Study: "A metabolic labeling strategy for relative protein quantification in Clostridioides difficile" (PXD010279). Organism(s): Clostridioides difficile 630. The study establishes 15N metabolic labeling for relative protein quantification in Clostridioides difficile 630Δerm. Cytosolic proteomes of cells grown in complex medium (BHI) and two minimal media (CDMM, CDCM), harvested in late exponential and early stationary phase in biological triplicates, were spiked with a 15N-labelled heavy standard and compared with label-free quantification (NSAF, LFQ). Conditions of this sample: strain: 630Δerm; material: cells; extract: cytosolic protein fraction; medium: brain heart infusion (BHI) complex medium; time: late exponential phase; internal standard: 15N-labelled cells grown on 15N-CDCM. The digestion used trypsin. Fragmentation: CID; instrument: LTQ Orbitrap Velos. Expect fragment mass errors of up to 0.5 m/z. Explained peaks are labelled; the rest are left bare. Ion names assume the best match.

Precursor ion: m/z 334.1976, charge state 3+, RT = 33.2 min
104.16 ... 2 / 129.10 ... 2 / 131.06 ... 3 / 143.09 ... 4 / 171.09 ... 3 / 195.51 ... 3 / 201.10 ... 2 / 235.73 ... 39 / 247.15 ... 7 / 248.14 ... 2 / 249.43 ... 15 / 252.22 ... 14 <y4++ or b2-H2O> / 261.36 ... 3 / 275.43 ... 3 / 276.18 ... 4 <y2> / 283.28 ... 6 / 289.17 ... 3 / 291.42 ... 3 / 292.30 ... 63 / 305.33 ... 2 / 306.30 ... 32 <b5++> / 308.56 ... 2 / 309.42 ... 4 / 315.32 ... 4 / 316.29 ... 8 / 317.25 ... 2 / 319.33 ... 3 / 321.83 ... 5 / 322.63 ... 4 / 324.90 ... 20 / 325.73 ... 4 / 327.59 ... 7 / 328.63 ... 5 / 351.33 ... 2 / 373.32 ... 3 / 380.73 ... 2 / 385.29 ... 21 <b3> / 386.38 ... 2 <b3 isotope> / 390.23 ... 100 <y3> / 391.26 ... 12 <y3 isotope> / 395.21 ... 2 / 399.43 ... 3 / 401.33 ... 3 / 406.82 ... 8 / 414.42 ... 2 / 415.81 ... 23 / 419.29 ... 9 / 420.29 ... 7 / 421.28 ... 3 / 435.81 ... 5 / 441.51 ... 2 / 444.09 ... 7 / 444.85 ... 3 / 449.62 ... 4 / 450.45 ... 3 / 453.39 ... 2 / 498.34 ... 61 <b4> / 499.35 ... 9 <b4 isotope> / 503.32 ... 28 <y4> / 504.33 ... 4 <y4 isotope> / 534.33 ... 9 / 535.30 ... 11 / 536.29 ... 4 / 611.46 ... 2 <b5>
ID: LRDIINEK
Match confidence: very strong
Modified residues: none
Molecular formula: C43H77N13O14
Measured neutral mass: 999.571 Da